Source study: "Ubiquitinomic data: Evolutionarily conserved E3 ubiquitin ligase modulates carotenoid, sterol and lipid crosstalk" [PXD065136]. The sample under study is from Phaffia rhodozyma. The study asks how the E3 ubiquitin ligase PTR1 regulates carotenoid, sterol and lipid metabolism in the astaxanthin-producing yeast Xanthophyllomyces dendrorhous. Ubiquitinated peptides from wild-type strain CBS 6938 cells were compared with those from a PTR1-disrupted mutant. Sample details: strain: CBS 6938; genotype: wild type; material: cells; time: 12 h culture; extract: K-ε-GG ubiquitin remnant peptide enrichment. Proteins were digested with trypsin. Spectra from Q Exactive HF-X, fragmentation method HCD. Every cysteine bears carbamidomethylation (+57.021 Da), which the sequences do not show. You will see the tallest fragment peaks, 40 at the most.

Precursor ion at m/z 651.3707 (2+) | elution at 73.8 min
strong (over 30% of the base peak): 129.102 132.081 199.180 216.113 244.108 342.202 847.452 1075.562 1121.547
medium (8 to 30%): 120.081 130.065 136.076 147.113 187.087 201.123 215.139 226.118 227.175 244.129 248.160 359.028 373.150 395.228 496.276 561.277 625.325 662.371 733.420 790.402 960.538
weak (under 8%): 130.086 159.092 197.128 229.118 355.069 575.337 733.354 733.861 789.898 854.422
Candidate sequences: {"LIDLNASSEIVK": "99%"}
PTMs: none
Precursor error: +2.3 ppm
From protein: 40s ribosomal protein s20 (A0A0F7SJL9)
Residues: 87-98
Species: Phaffia rhodozyma
Measured neutral mass: 1300.727 Da
Order taken from the database: N5-A6, S8-V11
Explained peaks:
147.113 y_1
575.337 y_5
662.371 y_6
847.452 y_8
960.538 y_9
1075.562 y_10
227.175 b_2
342.202 b_3
129.102 y_1-H2O
130.086 y_1-NH3
199.180 a_2
Probable co-eluting peptide: GWEITDKPGNEEVTFTK [z=3] - b_2 244.108, y_2 248.160, b_3 373.150, y_3 395.228, y_4 496.276, y_10 1121.547